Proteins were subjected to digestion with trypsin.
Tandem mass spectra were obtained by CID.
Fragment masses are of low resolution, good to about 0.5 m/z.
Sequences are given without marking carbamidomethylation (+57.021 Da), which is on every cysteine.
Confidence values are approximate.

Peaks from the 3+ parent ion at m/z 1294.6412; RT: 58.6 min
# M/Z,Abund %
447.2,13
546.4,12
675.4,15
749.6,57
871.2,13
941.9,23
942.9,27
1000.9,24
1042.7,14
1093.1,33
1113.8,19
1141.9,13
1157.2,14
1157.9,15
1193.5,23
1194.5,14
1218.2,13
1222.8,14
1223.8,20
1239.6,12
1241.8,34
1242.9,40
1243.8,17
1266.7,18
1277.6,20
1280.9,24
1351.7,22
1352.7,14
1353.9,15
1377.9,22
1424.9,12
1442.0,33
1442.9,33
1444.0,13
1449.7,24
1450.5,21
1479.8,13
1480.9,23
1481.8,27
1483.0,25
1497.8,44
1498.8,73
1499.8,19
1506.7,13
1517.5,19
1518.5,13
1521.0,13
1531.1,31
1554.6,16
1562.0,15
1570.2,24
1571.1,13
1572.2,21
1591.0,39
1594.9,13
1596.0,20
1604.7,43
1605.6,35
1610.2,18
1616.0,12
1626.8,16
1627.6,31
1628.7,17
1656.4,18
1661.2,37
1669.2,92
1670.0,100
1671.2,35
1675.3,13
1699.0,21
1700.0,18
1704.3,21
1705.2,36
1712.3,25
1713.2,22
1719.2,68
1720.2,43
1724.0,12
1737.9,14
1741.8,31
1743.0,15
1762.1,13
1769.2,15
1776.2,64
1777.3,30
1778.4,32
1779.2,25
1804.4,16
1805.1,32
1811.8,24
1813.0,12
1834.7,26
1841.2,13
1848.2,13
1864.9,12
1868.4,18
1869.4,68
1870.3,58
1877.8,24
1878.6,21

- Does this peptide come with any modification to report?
  The answer is no.

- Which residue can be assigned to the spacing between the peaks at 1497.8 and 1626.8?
  Measured gap 129.0 versus residue mass 129.0: a match to glutamate (E).

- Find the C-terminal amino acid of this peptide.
  Lysine, K.

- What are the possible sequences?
  1. SQLMGIITRLQSLQETAEAANEPMQRYFEVNGEK 99%

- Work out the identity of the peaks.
  y4 at 447.2; y5 at 546.4; y6 at 675.4; y12++ at 749.6; y14++ at 871.2; b18++ at 1000.9; b10 at 1113.8; y30+++ or y9 at 1141.9; y20++ at 1157.2; b22++ at 1193.5; b11-H2O at 1223.8; b11 or b23++ at 1241.8; y22++ at 1277.6; b13-NH3 at 1424.9; y25++ or b13 at 1442.0; b26++ at 1449.7; y12-H2O at 1479.8; y12 at 1497.8; b27++ at 1531.1; y27++ or b14 at 1570.2; b28++ at 1604.7; y13 at 1626.8; b29++ at 1669.2; b15 at 1699.0; b15 isotope at 1700.0; y30++ at 1712.3; b32++ at 1804.4; y15 at 1811.8; y15 isotope at 1813.0; y16-H2O at 1864.9; b33++ at 1868.4

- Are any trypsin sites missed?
  Missed cleavage count: 2; located after R9 and R26.